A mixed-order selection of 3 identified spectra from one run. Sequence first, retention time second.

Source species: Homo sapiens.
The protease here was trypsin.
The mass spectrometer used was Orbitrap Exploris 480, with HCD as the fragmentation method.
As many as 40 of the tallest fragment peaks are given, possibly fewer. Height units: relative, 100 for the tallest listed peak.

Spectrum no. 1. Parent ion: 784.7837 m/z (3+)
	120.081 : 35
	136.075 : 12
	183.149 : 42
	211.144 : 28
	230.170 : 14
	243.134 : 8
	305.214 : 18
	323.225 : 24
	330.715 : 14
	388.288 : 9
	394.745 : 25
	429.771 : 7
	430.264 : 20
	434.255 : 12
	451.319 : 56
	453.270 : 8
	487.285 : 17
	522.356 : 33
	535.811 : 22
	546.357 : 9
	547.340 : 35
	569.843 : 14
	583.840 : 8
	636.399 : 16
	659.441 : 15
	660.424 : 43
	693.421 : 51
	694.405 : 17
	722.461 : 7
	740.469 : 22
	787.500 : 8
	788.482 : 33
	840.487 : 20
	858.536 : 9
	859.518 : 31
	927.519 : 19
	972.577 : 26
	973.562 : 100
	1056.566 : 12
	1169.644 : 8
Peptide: (+304.21)-Q(+0.98)LLQANPILESFGNAK(+304.21)
Assignment confidence: 99%
Marked peaks:
	120.081 : 35 (immonium F)
	136.075 : 12 (n/a)
	183.149 : 42 (int. PI-28)
	211.144 : 28 (int. PI)
	230.170 : 14 (n/a)
	243.134 : 8 (int. LE)
	305.214 : 18 (tag ion)
	323.225 : 24 (n/a)
	330.715 : 14 (n/a)
	388.288 : 9 (n/a)
	394.745 : 25 (n/a)
	429.771 : 7 (n/a)
	430.264 : 20 (n/a)
	434.255 : 12 (b1)
	451.319 : 56 (y1)
	453.270 : 8 (int. PILE)
	487.285 : 17 (n/a)
	522.356 : 33 (y2)
	535.811 : 22 (n/a)
	546.357 : 9 (n/a)
	547.340 : 35 (b2)
	569.843 : 14 (n/a)
	583.840 : 8 (n/a)
	636.399 : 16 (y3)
	659.441 : 15 (n/a)
	660.424 : 43 (b3)
	693.421 : 51 (y4)
	694.405 : 17 (n/a)
	722.461 : 7 (n/a)
	740.469 : 22 (n/a)
	787.500 : 8 (n/a)
	788.482 : 33 (b4)
	840.487 : 20 (y5)
	858.536 : 9 (n/a)
	859.518 : 31 (b5)
	927.519 : 19 (y6)
	972.577 : 26 (n/a)
	973.562 : 100 (b6)
	1056.566 : 12 (y7)
	1169.644 : 8 (y8)
tR = 101.8 min

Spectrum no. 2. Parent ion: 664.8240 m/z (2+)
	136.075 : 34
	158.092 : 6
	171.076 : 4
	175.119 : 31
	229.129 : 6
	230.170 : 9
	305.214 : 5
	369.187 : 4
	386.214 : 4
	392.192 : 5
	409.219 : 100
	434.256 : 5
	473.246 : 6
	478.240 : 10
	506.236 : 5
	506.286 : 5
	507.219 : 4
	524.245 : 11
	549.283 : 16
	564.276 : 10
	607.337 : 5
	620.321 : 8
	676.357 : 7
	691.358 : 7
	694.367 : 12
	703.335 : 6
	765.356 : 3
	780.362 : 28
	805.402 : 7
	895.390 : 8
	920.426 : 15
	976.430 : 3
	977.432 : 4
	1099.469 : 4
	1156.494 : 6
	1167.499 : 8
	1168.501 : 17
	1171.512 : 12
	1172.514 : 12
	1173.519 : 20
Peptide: (+304.21)-EDAANN(+0.98)YAR
Assignment confidence: 99%
Marked peaks:
	136.075 : 34 (immonium Y)
	158.092 : 6 (y1-17)
	171.076 : 4 (n/a)
	175.119 : 31 (y1)
	229.129 : 6 (y2-17)
	230.170 : 9 (n/a)
	305.214 : 5 (tag ion)
	369.187 : 4 (n/a)
	386.214 : 4 (n/a)
	392.192 : 5 (y3-17)
	409.219 : 100 (y3)
	434.256 : 5 (b1)
	473.246 : 6 (n/a)
	478.240 : 10 (n/a)
	506.236 : 5 (y4-18)
	506.286 : 5 (n/a)
	507.219 : 4 (y4-17)
	524.245 : 11 (y4)
	549.283 : 16 (b2)
	564.276 : 10 (n/a)
	607.337 : 5 (n/a)
	620.321 : 8 (b3)
	676.357 : 7 (n/a)
	691.358 : 7 (b4)
	694.367 : 12 (n/a)
	703.335 : 6 (n/a)
	765.356 : 3 (n/a)
	780.362 : 28 (y7)
	805.402 : 7 (b5)
	895.390 : 8 (y8)
	920.426 : 15 (b6)
	976.430 : 3 (n/a)
	977.432 : 4 (n/a)
	1099.469 : 4 (n/a)
	1156.494 : 6 (n/a)
	1167.499 : 8 (n/a)
	1168.501 : 17 (n/a)
	1171.512 : 12 (n/a)
	1172.514 : 12 (n/a)
	1173.519 : 20 (n/a)
tR = 28.0 min

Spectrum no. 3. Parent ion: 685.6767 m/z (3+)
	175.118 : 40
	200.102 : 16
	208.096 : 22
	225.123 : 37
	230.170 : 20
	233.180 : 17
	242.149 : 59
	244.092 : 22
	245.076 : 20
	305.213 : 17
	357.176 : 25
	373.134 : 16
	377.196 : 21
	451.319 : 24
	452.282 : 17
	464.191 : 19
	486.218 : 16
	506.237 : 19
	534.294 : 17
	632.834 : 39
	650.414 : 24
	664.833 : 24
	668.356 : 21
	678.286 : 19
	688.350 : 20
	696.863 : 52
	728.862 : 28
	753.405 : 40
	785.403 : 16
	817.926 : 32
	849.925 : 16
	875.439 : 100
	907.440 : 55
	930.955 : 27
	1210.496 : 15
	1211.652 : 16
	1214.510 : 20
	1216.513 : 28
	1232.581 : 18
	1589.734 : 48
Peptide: LQDEIQNM(+15.99)K(+304.21)EEMAR
Assignment confidence: 99%
Marked peaks:
	175.118 : 40 (y1)
	200.102 : 16 (n/a)
	208.096 : 22 (n/a)
	225.123 : 37 (b2-17)
	230.170 : 20 (n/a)
	233.180 : 17 (n/a)
	242.149 : 59 (b2)
	244.092 : 22 (n/a)
	245.076 : 20 (n/a)
	305.213 : 17 (tag ion)
	357.176 : 25 (b3)
	373.134 : 16 (int. QDE)
	377.196 : 21 (y3)
	451.319 : 24 (n/a)
	452.282 : 17 (n/a)
	464.191 : 19 (n/a)
	486.218 : 16 (b4)
	506.237 : 19 (y4)
	534.294 : 17 (y6(2+))
	632.834 : 39 (y8-64(2+))
	650.414 : 24 (n/a)
	664.833 : 24 (y8(2+))
	668.356 : 21 (n/a)
	678.286 : 19 (n/a)
	688.350 : 20 (n/a)
	696.863 : 52 (y9-64(2+))
	728.862 : 28 (y9(2+))
	753.405 : 40 (y10-64(2+))
	785.403 : 16 (y10(2+))
	817.926 : 32 (y11-64(2+))
	849.925 : 16 (y11(2+))
	875.439 : 100 (y12-64(2+))
	907.440 : 55 (y12(2+))
	930.955 : 27 (n/a)
	1210.496 : 15 (n/a)
	1211.652 : 16 (n/a)
	1214.510 : 20 (n/a)
	1216.513 : 28 (n/a)
	1232.581 : 18 (n/a)
	1589.734 : 48 (n/a)
tR = 44.6 min